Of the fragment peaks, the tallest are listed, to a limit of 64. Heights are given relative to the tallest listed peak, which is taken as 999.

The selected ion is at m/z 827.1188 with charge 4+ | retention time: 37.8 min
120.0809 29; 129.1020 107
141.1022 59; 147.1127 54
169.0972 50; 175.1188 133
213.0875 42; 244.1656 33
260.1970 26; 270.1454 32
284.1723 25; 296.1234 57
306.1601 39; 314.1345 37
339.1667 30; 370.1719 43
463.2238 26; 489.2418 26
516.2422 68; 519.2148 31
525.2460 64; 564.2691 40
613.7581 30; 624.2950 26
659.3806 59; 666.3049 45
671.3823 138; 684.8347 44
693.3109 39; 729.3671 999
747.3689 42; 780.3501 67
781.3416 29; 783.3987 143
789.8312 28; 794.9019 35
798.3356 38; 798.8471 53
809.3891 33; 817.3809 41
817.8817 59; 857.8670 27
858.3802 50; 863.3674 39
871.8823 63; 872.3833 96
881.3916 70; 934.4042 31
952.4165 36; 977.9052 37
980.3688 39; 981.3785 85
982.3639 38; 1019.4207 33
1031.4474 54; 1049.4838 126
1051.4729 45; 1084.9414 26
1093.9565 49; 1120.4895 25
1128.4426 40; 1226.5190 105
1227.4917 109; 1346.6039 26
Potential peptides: {"EVC(cam)DNSREHVPSGQFPDTEAPATSETSNSR at M+1": 0.90}
Modified residues: carbamidomethylation on C3; Cleavages seen: 12 of 29; Protein: Starch-binding domain-containing protein 1 (STBD1, O95210); Observed mass: 3304.446 Da (M+1 peak); Residues whose order the peaks leave open: E1-V10, P11-Q14, P16-D17, T18-A20, S27-S29
Annotation: 175.1188 [y1] | 1049.4838 [y10] | 1226.5190 [b10] | 872.3833 [b15^2+i] | 881.3916 [y8] | 516.2422 [y10-H2O^2] | 780.3501 [y7] | 525.2460 [y10^2] | 871.8823 [b15^2] | 296.1234 [int(PDT-H2O)] | 1031.4474 [y20-NH3^2] | 370.1719 [int(PSGQ)] | 564.2691 [y5] | 863.3674 [b15-NH3^2] | 693.3109 [y6] | 798.3356 [b14^2] | 314.1345 [int(PDT)] | 977.9052 [b17^2] | 952.4165 [y9] | 1019.4207 [b18-H2O^2] | 270.1454 [int(PAT)] | 934.4042 [y9-H2O] | 613.7581 [b10^2] | 120.0809 [immonium F] | 789.8312 [b14-NH3^2] | 463.2238 [y4]

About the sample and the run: organism=Homo sapiens. The proteins had been digested by trypsin. Fragmentation mode: HCD.